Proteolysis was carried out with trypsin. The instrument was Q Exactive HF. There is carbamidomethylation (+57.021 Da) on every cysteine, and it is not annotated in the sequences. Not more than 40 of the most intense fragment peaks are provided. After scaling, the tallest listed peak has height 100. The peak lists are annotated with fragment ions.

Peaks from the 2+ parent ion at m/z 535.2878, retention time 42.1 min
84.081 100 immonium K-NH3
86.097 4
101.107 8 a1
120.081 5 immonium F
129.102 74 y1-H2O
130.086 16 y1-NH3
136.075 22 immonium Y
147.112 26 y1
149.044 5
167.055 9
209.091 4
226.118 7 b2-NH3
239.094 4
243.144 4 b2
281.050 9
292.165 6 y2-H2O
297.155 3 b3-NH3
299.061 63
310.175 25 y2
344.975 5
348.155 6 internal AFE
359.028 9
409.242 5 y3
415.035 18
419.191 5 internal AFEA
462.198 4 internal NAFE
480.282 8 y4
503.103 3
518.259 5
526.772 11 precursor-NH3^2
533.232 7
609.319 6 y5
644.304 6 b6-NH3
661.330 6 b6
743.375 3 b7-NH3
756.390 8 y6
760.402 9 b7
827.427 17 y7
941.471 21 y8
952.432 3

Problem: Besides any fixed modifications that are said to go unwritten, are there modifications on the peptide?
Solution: No reportable modification.

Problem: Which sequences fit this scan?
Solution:
#1 KNAFEAVYK - 0.99

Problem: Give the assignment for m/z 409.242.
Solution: The peak at m/z 409.242 is assigned to y3, which represents the last 3 residues (VYK), charge 1+.

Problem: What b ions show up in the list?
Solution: b2, b6 and b7.